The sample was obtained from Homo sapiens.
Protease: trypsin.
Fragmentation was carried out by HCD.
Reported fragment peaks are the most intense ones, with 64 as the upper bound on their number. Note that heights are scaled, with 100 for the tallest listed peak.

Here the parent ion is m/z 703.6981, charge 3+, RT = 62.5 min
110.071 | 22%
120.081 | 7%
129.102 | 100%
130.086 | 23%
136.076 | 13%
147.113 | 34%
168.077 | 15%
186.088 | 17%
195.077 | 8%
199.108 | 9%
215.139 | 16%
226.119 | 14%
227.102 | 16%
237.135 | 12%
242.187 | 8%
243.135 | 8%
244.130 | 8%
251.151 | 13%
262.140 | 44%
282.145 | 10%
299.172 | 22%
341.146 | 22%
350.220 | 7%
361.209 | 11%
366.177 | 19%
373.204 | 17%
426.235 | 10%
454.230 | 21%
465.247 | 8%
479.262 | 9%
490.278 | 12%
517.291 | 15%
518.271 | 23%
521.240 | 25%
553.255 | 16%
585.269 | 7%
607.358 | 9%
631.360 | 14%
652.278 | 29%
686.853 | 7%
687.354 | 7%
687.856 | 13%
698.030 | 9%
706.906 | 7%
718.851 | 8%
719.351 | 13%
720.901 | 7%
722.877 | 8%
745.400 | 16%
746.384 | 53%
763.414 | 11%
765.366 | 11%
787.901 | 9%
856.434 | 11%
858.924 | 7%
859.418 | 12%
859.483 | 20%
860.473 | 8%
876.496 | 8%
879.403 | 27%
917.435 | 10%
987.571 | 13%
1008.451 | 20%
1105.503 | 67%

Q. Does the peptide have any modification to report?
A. Yes. Mods: carbamidomethylation on C15 and deamidation on N17.

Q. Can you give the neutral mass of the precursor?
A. Multiplying (m/z − 1.00728) by 3 gives a neutral mass of 2108.072 Da.

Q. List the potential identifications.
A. QGIVHLDLKPENIMC(+57.02)VN(+0.98)K [very high]

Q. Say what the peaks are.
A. 110.071 imm H, 129.102 y1-H2O, 130.086 y1-NH3, 147.113 y1, 168.077 b2-H2O, 186.088 b2, 199.108 int. PE-CO, 227.102 int. PE, 237.135 int. VH, 242.187 int. LK, 244.130 y2-H2O, 251.151 int. HL, 262.140 y2, 282.145 b3-NH3, 299.172 b3, 341.146 int. PEN, 350.220 int. IVH, 361.209 y3, 366.177 int. HLD, 373.204 b7-H2O^2, 454.230 int. PENI, 465.247 int. VHLD, 479.262 int. HLDL, 517.291 b5-H2O, 518.271 b5-NH3, 521.240 y4, 553.255 y9^2, 585.269 int. PENIM, 631.360 b6-NH3, 652.278 y5, 698.030 precursor-NH3^3, 720.901 b13-NH3^2, 745.400 b7-H2O, 746.384 b7-NH3, 763.414 b7, 765.366 y6, 787.901 y13^2, 856.434 y14^2, 876.496 b8, 879.403 y7, 987.571 b9-NH3, 1008.451 y8, 1105.503 y9

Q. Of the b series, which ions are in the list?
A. b2, b3, b7 and b8.

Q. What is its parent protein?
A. Myosin light chain kinase, smooth muscle (MYLK, Q15746), residues 1579 to 1596.

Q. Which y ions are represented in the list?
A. y1, y2, y3, y4, y5, y6, y7, y8, y9, y13 and y14.

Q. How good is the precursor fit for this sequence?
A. The mass error is -1.6 ppm, as the calculated m/z is 703.6992.